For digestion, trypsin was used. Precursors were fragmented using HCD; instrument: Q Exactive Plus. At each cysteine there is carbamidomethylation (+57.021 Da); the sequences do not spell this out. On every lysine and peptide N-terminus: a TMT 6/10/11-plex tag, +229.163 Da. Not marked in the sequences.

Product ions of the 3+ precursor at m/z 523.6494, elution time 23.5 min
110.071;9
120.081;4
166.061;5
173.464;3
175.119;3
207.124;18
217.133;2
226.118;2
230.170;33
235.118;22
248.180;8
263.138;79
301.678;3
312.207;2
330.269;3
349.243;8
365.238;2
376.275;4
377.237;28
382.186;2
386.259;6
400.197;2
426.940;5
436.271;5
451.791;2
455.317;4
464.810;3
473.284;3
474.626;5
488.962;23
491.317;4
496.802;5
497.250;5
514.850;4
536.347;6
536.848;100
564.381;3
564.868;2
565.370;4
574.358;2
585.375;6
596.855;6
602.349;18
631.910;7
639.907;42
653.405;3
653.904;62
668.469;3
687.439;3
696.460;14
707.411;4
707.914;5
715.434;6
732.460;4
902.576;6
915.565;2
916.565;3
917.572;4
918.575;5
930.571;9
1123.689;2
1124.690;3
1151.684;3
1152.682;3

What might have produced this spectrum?
1. FPQIKPHPF	99%

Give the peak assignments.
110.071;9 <immonium H>
120.081;4 <immonium F>
166.061;5 <none>
173.464;3 <none>
175.119;3 <none>
207.124;18 <internal-PH-28>
217.133;2 <none>
226.118;2 <internal-PQ>
230.170;33 <cleaved tag>
235.118;22 <internal-PH>
248.180;8 <none>
263.138;79 <y2>
301.678;3 <none>
312.207;2 <none>
330.269;3 <none>
349.243;8 <a1>
365.238;2 <none>
376.275;4 <none>
377.237;28 <b1>
382.186;2 <y3-18>
386.259;6 <none>
400.197;2 <y3>
426.940;5 <none>
436.271;5 <none>
451.791;2 <none>
455.317;4 <internal-KP>
464.810;3 <none>
473.284;3 <none>
474.626;5 <none>
488.962;23 <none>
491.317;4 <none>
496.802;5 <none>
497.250;5 <y4>
514.850;4 <none>
536.347;6 <none>
536.848;100 <b5^2>
564.381;3 <none>
564.868;2 <none>
565.370;4 <none>
574.358;2 <a3>
585.375;6 <b6^2>
596.855;6 <y8^2>
602.349;18 <b3>
631.910;7 <none>
639.907;42 <none>
653.405;3 <none>
653.904;62 <b7^2>
668.469;3 <none>
687.439;3 <a4>
696.460;14 <internal-PQIK>
707.411;4 <none>
707.914;5 <none>
715.434;6 <b4>
732.460;4 <none>
902.576;6 <none>
915.565;2 <none>
916.565;3 <none>
917.572;4 <none>
918.575;5 <none>
930.571;9 <internal-PQIKPH>
1123.689;2 <none>
1124.690;3 <none>
1151.684;3 <none>
1152.682;3 <none>